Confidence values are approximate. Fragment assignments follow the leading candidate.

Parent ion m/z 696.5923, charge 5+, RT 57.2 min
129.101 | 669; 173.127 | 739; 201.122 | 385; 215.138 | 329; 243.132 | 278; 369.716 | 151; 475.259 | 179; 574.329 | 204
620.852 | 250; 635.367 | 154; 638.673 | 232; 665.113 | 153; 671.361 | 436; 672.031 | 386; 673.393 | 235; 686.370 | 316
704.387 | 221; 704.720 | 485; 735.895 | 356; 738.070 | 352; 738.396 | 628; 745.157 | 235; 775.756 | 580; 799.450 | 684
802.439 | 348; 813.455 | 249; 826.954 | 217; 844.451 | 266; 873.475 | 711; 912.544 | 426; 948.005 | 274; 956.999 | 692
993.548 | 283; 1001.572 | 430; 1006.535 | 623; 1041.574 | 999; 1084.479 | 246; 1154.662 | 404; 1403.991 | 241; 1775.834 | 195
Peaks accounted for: {"475.259": "y4", "574.329": "y5", "673.393": "y6", "802.439": "y7", "873.475": "y8", "1001.572": "y9", "735.895": "y13++", "956.999": "y17++", "1006.535": "y18++", "671.361": "y18+++", "704.387": "y19+++", "738.070": "y20+++", "775.756": "y21+++", "813.455": "y22+++", "686.370": "b6", "799.450": "b7", "912.544": "b8", "1041.574": "b9", "1154.662": "b10", "620.852": "y11-H2O++", "948.005": "y17-H2O++", "173.127": "internal-TV-CO", "201.122": "internal-TV", "215.138": "internal-LT", "243.132": "internal-EL", "704.720": "y19+++ iso1"}
Likeliest peptide: KLVESELLEILTVVGKQEPDEKKAEVVQTAR (confidence 99%)
Elemental formula: C153H264N40O51
Precursor mass error: -1.2 ppm
Source protein: Protein unc-45 homolog B (UNC45B, Q8IWX7)
Observed mass: 3477.925 Da

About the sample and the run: The sample derives from Homo sapiens. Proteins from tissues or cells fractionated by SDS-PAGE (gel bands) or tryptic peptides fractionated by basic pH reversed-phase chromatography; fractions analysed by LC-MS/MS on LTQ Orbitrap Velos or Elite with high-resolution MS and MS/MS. Sample conditions: clinical group: histologically normal; time: fetal; material: heart; extract: basic reversed-phase peptide fractionation; method: basic reversed-phase fractionation, LTQ Orbitrap Elite; fraction: 18. Digestion was done with trypsin. Fragmentation used: HCD.